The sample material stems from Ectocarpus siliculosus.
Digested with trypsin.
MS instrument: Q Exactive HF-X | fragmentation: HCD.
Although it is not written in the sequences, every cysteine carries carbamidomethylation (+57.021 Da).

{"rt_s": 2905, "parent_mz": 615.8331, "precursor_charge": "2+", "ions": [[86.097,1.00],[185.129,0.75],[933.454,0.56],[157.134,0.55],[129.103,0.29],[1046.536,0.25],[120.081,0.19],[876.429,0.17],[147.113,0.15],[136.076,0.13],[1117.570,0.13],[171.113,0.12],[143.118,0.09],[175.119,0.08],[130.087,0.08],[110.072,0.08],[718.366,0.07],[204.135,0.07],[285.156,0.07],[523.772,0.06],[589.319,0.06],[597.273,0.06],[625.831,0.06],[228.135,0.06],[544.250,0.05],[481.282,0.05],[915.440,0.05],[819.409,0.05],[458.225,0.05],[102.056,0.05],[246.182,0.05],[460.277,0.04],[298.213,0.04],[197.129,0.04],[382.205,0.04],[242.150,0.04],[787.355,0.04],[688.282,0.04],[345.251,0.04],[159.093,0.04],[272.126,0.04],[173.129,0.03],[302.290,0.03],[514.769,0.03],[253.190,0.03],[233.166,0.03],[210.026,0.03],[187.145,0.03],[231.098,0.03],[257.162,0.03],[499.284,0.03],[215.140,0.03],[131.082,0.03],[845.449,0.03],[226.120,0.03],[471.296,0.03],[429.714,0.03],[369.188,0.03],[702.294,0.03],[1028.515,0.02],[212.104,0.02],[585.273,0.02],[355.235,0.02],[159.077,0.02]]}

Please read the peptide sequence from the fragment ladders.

A precursor at m/z 615.8331 with charge 2+ means a neutral mass of 1229.652 Da.

y ladder as read from the C-terminus, with water plus a proton (19.018) as the base:
y1 147.113: +128.095 = K
y2 246.182: +99.069 = V
y3 345.251: +99.069 = V
y4 460.277: +115.026 = D
y5 589.319: +129.042 = E
y6 718.366: +129.047 = E
y7 819.409: +101.043 = T
y8 876.429: +57.020 = G
y9 933.454: +57.025 = G
y10 1046.536: +113.082 = L/I
y11 1117.570: +71.034 = A
Last y -> MH+ (whole peptide): 113.09 = L/I

b ladder, starting at 1.007 for a proton, read from the N-terminus:
b2 185.129: +184.122 = tentatively A + L/I, order unknown
b3 298.213: +113.084 = L/I
b4 355.235: +57.022 = G

Peptide match IALGGTEEDVVK; calc. mass 1229.650 Da. These steps cannot tell L from I.

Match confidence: confident
Annotation:
86.097  imm L/I
102.056  imm E
129.103  y1-H2O
130.087  y1-NH3
131.082  internal-GT-CO
143.118  internal-LG-CO
147.113  y1
157.134  a2
159.077  internal-GT
171.113  internal-LG
185.129  b2
228.135  internal-LGG
231.098  internal-TE
242.150  internal-ALG
246.182  y2
298.213  b3
345.251  y3
355.235  b4
429.714  y8-H2O(2+)
458.225  y9-H2O(2+)
460.277  y4
514.769  y10-H2O(2+)
523.772  y10(2+)
589.319  y5
718.366  y6
819.409  y7
876.429  y8
915.440  y9-H2O
933.454  y9
1028.515  y10-H2O
1046.536  y10
1117.570  y11